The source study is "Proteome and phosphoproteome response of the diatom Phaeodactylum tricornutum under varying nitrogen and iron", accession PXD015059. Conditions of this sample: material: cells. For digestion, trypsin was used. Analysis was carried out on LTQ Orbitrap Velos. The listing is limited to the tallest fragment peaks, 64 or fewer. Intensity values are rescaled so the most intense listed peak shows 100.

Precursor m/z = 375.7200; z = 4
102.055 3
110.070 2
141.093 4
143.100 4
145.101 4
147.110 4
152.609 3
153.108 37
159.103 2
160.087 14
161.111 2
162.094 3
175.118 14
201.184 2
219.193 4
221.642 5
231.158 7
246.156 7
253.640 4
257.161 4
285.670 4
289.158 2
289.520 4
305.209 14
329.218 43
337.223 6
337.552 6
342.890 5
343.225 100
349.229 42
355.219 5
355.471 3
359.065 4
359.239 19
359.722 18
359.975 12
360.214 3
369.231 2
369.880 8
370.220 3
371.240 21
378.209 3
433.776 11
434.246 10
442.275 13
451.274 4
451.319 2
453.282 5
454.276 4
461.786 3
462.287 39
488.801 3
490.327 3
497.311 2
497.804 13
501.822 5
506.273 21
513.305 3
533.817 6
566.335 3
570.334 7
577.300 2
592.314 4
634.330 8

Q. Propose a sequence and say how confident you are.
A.
1) (+304.21)-EK(+304.21)GAM(+15.99)LAR	90%

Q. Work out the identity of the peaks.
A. b3^2 at 462.287; y4 at 506.273; y3 at 359.239; prec-64^4 at 359.722; tag ion at 305.209; y1 at 175.118; y4-64 at 442.275; b4^2 at 497.804; prec-64^4+i at 359.975; b2^2 at 433.776; y6 at 634.330; y6-64 at 570.334; y2 at 246.156; y7^2 at 533.817; y7-64^2 at 501.822; b3-18^2 at 453.282; y4-64^2 at 221.642; y4^2 at 253.640; y5-64^2 at 257.161; immonium E at 102.055; b4-18^2 at 488.801; y5^2 at 289.158

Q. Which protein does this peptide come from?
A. Carbamoyl phosphate synthase arginine-specific large chain (PHATRDRAFT_24195, B7GEG8), residues 120 to 127.

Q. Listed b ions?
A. b2, b3 and b4.